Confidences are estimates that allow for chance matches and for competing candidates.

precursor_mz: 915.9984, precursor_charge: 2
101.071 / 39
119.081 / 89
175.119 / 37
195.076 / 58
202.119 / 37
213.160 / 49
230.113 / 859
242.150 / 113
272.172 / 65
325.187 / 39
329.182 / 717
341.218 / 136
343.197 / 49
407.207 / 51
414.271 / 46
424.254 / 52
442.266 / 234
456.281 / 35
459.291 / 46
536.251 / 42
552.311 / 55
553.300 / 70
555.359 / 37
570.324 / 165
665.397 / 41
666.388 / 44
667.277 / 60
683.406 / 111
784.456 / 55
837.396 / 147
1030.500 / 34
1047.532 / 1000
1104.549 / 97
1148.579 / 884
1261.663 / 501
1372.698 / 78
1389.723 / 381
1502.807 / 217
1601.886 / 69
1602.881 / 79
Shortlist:
1. TQVLQITPIGLMEMTR (0.99)
Elemental formula: C79H139N21O24S2; Calculated monoisotopic mass: 1829.9743 Da; Share of listed intensity explained: 93%; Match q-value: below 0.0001; From protein: Ribonuclease G (Amuc_0541, B2UP09); Residues: 387-402; Species: Akkermansia muciniphila; Observed mass: 1829.982 Da; Residues the ladder does not order: T1-Q2, P8-I9, G10-M12, M14-T15
Annotated peaks: 175.12: y1+, 407.21: y3+, 536.25: y4+, 837.40: y7+, 1047.53: y9+, 1148.58: y10+, 1261.66: y11+, 1389.72: y12+, 1502.81: y13+, 1601.89: y14+, 230.11: b2+, 329.18: b3+, 442.27: b4+, 570.32: b5+, 683.41: b6+, 784.46: b7+, 1030.50: y9-NH3+, 1372.70: y12-NH3+, 424.25: b4-H2O+, 552.31: b5-H2O+, 553.30: b5-NH3+, 665.40: b6-H2O+, 666.39: b6-NH3+, 202.12: a2+, 414.27: a4+, 213.16: int(VL), 242.15: int(LQ), 325.19: int(QIT-H2O), 341.22: int(QVL), 343.20: int(QIT), 456.28: int(LQIT), 101.07: imm. Q, 1602.88: y14+ isotope

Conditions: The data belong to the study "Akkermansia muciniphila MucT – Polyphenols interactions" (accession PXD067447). The sample is from Akkermansia muciniphila ATCC BAA-835. Recorded for this sample: strain: MucT (ATCC BAA-835); material: cells; medium: basal medium; treatment: vehicle control; time: 12 h. The digestion used trypsin. Instrument: Orbitrap Exploris 480, HCD.